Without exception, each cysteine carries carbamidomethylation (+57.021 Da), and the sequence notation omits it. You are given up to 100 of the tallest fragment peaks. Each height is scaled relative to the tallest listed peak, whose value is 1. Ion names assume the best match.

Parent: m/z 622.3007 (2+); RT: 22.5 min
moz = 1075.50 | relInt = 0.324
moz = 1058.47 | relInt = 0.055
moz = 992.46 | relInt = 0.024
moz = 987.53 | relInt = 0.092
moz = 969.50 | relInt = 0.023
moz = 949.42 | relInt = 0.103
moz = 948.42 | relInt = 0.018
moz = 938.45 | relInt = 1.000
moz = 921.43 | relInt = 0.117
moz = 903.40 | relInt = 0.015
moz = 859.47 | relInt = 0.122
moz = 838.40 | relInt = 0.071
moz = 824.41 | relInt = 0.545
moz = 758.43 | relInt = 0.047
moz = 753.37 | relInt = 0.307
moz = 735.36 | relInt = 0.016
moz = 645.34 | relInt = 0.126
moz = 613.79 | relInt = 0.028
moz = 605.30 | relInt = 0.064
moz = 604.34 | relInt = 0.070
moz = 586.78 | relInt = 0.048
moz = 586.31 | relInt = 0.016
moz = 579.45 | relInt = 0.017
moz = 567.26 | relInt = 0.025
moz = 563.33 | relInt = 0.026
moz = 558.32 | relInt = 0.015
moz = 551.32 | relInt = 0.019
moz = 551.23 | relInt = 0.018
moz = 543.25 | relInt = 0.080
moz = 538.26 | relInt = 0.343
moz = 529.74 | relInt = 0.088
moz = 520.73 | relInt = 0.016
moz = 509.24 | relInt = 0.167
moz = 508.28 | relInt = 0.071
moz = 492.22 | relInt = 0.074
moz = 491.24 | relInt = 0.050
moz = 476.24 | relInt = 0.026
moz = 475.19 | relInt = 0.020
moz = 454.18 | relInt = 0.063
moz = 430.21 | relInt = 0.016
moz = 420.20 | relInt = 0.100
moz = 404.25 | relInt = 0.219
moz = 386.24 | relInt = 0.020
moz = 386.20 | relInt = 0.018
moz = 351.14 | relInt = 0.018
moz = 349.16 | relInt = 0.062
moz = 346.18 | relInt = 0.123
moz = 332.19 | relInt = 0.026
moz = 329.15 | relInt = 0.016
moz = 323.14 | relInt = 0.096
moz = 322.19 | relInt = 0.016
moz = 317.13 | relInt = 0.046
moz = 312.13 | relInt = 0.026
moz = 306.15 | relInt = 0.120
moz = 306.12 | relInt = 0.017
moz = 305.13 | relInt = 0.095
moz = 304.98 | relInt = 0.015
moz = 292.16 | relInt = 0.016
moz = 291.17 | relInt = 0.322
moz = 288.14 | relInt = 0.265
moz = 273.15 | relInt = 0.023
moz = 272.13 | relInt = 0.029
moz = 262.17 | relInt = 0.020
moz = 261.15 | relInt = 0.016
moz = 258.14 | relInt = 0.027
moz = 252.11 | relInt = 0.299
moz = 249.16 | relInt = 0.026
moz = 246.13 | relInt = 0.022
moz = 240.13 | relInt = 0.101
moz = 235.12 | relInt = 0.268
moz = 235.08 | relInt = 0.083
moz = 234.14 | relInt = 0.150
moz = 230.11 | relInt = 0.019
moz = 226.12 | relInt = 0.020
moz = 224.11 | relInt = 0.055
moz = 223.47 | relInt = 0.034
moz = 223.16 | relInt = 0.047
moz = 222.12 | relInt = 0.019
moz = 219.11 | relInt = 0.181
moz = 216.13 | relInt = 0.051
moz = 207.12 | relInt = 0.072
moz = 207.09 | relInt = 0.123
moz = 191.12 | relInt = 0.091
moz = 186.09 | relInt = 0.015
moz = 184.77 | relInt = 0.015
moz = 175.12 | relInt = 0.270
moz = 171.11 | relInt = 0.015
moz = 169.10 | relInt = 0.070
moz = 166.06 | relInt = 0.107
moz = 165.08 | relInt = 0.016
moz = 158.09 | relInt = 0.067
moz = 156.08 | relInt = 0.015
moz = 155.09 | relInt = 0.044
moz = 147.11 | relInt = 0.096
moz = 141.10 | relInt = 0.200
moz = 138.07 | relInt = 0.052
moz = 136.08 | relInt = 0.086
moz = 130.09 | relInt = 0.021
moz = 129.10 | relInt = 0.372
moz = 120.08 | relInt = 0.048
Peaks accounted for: 136.08 = Y immonium; 141.10 = a2; 158.09 = y1-NH3; 169.10 = b2; 175.12 = y1; 186.09 = int NA; 207.12 = int PH-CO; 224.11 = int HN-CO; 235.12 = int PH; 252.11 = int HN; 272.13 = y2-NH3; 288.14 = b3-H2O; 306.15 = b3; 317.13 = int NAM; 323.14 = int HNA; 329.15 = y3-NH3; 346.18 = y3; 349.16 = int PHN; 420.20 = b4; 430.21 = int NAML; 454.18 = int HNAM; 491.24 = b5; 492.22 = y4-NH3; 509.24 = y4; 529.74 = y9-NH3^2; 538.26 = y9^2; 551.23 = int PHNAM; 586.78 = y10^2; 605.30 = y5-NH3; 613.79 = prec-NH3^2; 735.36 = b7; 753.37 = y6; 824.41 = y7; 921.43 = y8-NH3; 938.45 = y8; 1075.50 = y9
Peptide: APHNAMLYGNR (0.99)
Modifications: none | Intensity explained: 60% | Protein match: WD and tetratricopeptide repeats protein 1 (Wdtc1, Q80ZK9) | Position in protein: 391-401 | Species: Mus musculus | Precursor neutral mass: 1242.587 Da
Probable second peptide in the scan: EKQTIHSVFR (2+), giving 258.14 = b2; 322.19 = y2; 508.28 = y4; 645.34 = y5; 758.43 = y6; 859.47 = y7; 987.53 = y8

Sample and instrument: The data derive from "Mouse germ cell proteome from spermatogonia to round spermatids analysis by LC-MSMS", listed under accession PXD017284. This sample is of Mus musculus origin. Conditions of this sample: material: male germ cells; fraction: fraction 4. Peptides were produced with trypsin as the protease. Recorded with HCD fragmentation (instrument: Q Exactive HF).